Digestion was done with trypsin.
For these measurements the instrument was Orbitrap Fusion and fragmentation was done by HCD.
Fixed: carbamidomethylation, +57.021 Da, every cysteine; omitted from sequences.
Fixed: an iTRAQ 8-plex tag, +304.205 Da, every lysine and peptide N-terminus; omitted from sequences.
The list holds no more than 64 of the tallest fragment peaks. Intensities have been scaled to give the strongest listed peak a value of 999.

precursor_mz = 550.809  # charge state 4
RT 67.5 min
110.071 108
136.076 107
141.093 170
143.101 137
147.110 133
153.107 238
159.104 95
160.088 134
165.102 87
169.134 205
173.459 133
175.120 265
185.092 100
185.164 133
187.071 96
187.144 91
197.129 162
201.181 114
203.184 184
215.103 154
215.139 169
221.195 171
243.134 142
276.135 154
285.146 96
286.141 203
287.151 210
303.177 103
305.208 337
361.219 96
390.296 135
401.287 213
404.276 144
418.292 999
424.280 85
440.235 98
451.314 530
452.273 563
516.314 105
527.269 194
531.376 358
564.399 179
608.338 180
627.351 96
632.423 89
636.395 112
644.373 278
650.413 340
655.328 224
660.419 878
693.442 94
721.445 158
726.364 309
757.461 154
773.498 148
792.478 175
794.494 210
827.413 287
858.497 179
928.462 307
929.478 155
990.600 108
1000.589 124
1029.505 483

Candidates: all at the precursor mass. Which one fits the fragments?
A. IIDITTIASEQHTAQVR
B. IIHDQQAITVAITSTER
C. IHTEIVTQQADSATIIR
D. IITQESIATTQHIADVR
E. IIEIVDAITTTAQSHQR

E
How many b and y ions does each candidate match? 3 for A, 3 for B, 3 for C, 4 for D and 13 for E.

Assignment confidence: 99%
Identified fragments:
y1+ 175.120
y2+ 303.177
y3+ 440.235
y4+ 527.269
y5+ 655.328
y6+ 726.364
y7+ 827.413
y8+ 928.462
y9+ 1029.505
b1+ 418.292
b2+ 531.376
b3+ 660.419
b4+ 773.498
a1+ 390.296
a3+ 632.423
int VDA 286.141
imm. H 110.071